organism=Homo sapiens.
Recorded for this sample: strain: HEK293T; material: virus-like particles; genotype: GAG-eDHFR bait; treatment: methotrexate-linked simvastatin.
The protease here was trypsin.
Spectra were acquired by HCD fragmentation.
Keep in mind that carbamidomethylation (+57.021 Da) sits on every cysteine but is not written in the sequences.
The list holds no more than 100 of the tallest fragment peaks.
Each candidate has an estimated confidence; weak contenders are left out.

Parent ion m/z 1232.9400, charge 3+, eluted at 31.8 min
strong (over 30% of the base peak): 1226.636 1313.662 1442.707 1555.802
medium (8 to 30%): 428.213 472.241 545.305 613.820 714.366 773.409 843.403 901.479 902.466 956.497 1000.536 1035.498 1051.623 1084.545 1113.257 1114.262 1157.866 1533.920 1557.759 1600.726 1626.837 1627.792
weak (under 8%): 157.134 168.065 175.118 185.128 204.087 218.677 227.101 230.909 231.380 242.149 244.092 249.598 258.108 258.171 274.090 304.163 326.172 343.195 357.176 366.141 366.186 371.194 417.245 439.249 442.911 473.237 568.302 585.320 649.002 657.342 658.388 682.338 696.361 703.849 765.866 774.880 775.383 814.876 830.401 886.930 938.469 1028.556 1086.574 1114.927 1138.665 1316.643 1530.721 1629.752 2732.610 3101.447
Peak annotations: 175.118 is y1; 304.163 is y2; 417.245 is y3; 545.305 is y4; 658.388 is y5; 773.409 is y6; 901.479 is y7; 1000.536 is y8; 1226.636 is y10; 613.820 is y10 2+; 1313.662 is y11; 657.342 is y11 2+; 1442.707 is y12; 1555.802 is y13; 1626.837 is y14; 343.195 is b3; 472.241 is b4; 585.320 is b5; 714.366 is b6; 843.403 is b7; 956.497 is b8; 1084.545 is b9; 1600.726 is b14; 326.172 is b3-NH3; 568.302 is b5-NH3; 696.361 is b6-H2O; 938.469 is b8-H2O; 157.134 is internal AI-CO; 185.128 is internal AI; 227.101 is internal PE; 242.149 is internal LQ; 244.092 is internal DQ; 258.108 is internal QE; 357.176 is internal IDQ; 371.194 is internal LQE; 428.213 is internal AIDQ; 682.338 is internal PEVQDL
Rank 1: TLQELEELQNDSEAIDQLALESPEVQDLQLER with an M+1 precursor
Reliability: 0.85
Other possibilities: n/a
Mods: none
Elemental formula: C156H255N41O62
Explained intensity: 69%
Backbone bonds with an ion: 21 of 31
Species: Homo sapiens
Observed mass: 3695.798 Da (M+1 peak)
Order not shown by the fragments: T1-Q3, N10-A14, I15-L18, P23-E24